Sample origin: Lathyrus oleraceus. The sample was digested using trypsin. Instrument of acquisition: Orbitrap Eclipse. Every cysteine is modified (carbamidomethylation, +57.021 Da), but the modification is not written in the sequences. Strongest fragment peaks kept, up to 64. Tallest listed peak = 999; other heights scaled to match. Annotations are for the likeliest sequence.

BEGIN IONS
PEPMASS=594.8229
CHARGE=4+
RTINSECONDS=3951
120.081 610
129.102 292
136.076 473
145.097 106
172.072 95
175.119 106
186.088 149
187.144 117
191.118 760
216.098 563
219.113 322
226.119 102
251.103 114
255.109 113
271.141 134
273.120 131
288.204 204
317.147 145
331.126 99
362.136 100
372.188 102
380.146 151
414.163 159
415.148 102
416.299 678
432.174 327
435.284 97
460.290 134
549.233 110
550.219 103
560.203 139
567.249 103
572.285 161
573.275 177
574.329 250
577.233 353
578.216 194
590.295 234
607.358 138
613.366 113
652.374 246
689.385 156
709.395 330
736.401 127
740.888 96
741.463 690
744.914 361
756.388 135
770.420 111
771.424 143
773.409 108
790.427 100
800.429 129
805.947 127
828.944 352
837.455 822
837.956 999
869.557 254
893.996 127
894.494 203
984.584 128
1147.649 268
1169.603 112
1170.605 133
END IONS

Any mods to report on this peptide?
No modifications to list.

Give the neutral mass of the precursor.
2375.262 Da, where the mass equals 4 times (m/z − 1.00728).

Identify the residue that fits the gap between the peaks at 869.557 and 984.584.
Gap: 115.027 | Match: aspartate (D) | Residue mass: 115.027

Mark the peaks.
y3 +LRK (416.299), y6 +PLD (741.463), y7 +K (869.557), y7++ (435.284), y8 +D (984.584), y9 +Y (1147.649), y9++ (574.329), y11++ +GV (652.374), y12++ +N (709.395), y13++ +A (744.914), y15++ +GQ (837.455), y16++ +I (893.996), b2 +AF (219.113), b6 (590.295), y1-H2O (129.102), y13-NH3++ (736.401), y14-NH3++ (800.429), y15-NH3++ (828.944), b6-H2O (572.285), a2 (191.118), internal-GN (172.072), internal-GQ (186.088), internal-NT (216.098), internal-GNT-H2O (255.109), internal-VGN (271.141), internal-GNT (273.120), internal-VGNT (372.188), immonium F (120.081), immonium Y (136.076), y15++ isotope (837.956), y16++ isotope (894.494)

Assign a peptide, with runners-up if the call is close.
{"AFVGNTIGQANGVYDKPLDLRK": "confident"}

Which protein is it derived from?
Thylakoid lumenal 17.4 kDa protein (KIW84_052352, A0A9D4WPU8, Pisum sativum), residues 100 to 121.

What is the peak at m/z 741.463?
The peak at m/z 741.463 is the ion y6, which here means the last 6 residues (PLDLRK), charge 1+.